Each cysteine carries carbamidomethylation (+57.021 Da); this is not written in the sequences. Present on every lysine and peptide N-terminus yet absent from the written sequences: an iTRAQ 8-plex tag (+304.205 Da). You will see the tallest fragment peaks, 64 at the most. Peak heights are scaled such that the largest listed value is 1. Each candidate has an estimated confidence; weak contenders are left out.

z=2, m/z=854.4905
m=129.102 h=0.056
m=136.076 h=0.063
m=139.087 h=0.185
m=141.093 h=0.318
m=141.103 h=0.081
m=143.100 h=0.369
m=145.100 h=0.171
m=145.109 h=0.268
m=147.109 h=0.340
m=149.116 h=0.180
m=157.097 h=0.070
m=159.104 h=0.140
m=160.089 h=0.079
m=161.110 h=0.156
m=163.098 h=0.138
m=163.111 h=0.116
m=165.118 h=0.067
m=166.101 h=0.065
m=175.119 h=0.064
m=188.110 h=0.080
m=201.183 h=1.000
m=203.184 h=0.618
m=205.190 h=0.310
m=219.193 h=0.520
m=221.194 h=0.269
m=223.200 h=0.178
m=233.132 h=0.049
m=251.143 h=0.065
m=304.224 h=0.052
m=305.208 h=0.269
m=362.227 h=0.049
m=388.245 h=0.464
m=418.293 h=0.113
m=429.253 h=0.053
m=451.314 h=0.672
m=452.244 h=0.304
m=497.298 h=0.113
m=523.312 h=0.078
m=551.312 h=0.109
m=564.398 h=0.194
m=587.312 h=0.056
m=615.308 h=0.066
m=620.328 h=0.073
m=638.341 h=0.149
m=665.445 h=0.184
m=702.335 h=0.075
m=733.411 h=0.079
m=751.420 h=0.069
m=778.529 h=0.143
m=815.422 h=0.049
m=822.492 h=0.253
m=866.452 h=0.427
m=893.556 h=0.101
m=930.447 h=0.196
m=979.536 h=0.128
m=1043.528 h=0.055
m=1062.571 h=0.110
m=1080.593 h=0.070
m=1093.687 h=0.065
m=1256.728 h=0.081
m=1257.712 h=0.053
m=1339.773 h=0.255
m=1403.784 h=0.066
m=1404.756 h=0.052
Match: M[+15.9949]YSIDITLK (prob. 99%)
Modified residues: oxidation on M1 | Formula: C63[13C]14H130N16[15N]2O22S | Theoretical neutral mass: 1706.9738 Da | Precursor mass error: -4.3 ppm | Cleavages seen: 8 of 8 | Protein: UPF0367 protein MAE_19160 (MAE_19160, B0JWQ8) | Protein positions: 1-9 | Taxon: Microcystis aeruginosa | Residues the ladder does not order: none
Peak identities: 451.314 y1; 866.452 b5-CH4SO; 452.244 b1; 305.208 tag ion; 822.492 p-CH4SO^2+; 930.447 b5; 564.398 y2; 665.445 y3; 638.341 b3-CH4SO; 778.529 y4; 979.536 b6-CH4SO; 551.312 b2-CH4SO; 893.556 y5; 1256.728 y8; 702.335 b3; 751.420 b4-CH4SO; 615.308 b2; 136.076 Imm-Y; 587.312 a2; 1043.528 b6; 815.422 b4

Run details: The sample originates from Microcystis aeruginosa. Peptides were generated by digestion with trypsin. How were the spectra acquired? On Q Exactive HF, using HCD.